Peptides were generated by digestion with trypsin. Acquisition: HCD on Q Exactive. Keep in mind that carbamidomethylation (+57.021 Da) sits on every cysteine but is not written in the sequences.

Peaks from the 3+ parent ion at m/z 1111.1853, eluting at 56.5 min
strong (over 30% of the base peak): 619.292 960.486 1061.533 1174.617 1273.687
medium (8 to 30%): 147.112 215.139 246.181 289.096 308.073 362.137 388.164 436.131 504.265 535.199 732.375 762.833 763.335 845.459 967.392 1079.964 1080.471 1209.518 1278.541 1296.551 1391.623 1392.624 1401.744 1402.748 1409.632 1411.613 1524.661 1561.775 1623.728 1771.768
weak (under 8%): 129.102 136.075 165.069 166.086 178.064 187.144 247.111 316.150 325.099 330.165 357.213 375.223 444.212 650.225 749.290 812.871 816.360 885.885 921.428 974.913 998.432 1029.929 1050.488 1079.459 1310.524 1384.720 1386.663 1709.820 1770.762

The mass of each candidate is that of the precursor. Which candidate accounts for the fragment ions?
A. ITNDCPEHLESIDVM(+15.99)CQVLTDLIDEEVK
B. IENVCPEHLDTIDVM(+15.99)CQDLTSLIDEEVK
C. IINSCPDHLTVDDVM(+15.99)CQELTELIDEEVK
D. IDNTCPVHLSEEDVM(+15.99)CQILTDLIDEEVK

A

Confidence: high
Identified fragments: y1 (147.112) | y2 (246.181) | y3 (375.223) | y4 (504.265) | y5 (619.292) | y6 (732.375) | y7 (845.459) | y8 (960.486) | y9 (1061.533) | y10 (1174.617) | y11 (1273.687) | y12 (1401.744) | y13 (1561.775) | b2 (215.139) | b4 (444.212) | b8 (967.392) | b9 (1080.471) | b10 (1209.518) | b11 (1296.551) | b12 (1409.632) | b13 (1524.661) | b13++ (762.833) | b14 (1623.728) | b15 (1770.762) | b15++ (885.885) | b17++ (1029.929) | b18++ (1079.459) | y1-H2O (129.102) | y3-H2O (357.213) | y12-NH3 (1384.720) | b11-H2O (1278.541) | b12-H2O (1391.623) | a2 (187.144) | internal-VM(+15.99) (247.111) | internal-CQ (289.096) | internal-M(+15.99)C (308.073) | internal-SID (316.150) | internal-LES (330.165) | internal-DVM(+15.99) (362.137) | internal-CQV (388.164) | internal-M(+15.99)CQ (436.131) | internal-VM(+15.99)CQ (535.199) | b13++ M+1 (763.335) | b18++ M+1 (1079.964) | b12-H2O M+1 (1392.624) | y12 M+1 (1402.748) | b15 M+1 (1771.768)